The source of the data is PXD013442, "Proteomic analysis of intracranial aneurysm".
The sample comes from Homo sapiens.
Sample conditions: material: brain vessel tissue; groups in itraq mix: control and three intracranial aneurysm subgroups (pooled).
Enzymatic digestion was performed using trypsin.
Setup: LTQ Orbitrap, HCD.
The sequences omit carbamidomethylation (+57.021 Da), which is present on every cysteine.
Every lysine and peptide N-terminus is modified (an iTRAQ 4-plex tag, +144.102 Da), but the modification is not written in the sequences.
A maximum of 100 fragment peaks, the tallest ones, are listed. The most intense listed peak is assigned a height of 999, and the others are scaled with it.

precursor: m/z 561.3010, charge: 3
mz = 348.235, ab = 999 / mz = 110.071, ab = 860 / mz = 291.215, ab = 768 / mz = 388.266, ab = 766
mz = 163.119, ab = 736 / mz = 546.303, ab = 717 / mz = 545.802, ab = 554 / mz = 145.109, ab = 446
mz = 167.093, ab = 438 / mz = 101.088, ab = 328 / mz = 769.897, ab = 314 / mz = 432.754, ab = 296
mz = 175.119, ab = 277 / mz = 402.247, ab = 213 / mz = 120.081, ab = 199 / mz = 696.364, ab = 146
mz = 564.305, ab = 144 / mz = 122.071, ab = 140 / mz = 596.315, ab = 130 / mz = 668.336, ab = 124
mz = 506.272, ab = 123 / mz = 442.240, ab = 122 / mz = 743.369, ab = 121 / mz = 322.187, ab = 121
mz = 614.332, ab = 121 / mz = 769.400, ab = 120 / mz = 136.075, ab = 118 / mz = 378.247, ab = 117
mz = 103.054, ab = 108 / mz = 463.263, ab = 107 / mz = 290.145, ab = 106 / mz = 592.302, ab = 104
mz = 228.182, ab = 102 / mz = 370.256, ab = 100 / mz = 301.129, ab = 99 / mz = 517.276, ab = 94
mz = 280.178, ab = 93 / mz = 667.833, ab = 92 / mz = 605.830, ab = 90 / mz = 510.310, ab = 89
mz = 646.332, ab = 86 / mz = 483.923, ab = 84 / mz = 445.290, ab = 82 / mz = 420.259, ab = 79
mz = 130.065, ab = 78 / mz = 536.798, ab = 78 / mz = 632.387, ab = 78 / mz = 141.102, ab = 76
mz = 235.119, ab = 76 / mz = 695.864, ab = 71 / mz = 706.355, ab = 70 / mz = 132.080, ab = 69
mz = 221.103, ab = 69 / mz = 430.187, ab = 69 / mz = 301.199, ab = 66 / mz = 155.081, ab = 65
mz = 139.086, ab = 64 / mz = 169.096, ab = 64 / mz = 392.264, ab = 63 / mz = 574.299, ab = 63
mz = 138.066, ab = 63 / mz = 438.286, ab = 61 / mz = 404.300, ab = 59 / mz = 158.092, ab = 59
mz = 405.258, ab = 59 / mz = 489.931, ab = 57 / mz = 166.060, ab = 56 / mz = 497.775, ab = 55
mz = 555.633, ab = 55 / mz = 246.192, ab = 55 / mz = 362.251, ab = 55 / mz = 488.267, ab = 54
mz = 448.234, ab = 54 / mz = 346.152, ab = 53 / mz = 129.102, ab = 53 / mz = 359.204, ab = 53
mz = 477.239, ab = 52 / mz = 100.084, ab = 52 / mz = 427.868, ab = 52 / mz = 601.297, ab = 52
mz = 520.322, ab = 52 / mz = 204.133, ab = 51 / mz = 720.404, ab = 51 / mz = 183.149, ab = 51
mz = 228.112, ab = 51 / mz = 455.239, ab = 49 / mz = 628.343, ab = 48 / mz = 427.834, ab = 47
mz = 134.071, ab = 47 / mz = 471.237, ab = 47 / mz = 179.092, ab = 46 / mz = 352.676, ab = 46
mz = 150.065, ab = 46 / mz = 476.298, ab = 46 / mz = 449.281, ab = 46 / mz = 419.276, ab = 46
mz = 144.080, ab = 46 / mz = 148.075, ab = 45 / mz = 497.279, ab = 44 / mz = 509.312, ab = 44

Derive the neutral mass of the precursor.
Multiplying (m/z − 1.00728) by 3 gives a neutral mass of 1680.881 Da.

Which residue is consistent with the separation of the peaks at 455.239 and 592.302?
Measured gap 137.063 versus residue mass 137.059: a match to histidine (H).

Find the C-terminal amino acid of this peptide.
Lysine, written K.

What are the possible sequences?
FYHPEKEDGK
ID confidence: confident, 99%

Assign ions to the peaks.
y2 at 348.235 | immonium H at 110.071 | y1 at 291.215 | b6++ M+1 at 546.303 | b6++ at 545.802 | tag ion at 145.109 | y5++ at 432.754 | immonium F at 120.081 | a3 at 564.305 | b8++ M+1 at 668.336 | internal PEKED at 743.369 | y8++ at 614.332 | immonium Y at 136.075 | y3 at 463.263 | b3 at 592.302 | internal KED at 517.276 | b8++ at 667.833 | y8-NH3++ at 605.830 | b6-H2O++ at 536.798 | y9++ at 695.864 | b3-H2O at 574.299 | precursor-NH3+++ at 555.633 | y6-H2O++ at 488.267 | b2 at 455.239 | internal PEKE at 628.343 | y6++ at 497.279

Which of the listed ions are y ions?
y1, y2, y3, y5, y6, y8 and y9.

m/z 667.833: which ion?
Assignment for m/z 667.833: b8++, i.e. the first 8 residues (FYHPEKED), charge 2+.

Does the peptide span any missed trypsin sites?
1; cleavage was missed after K6.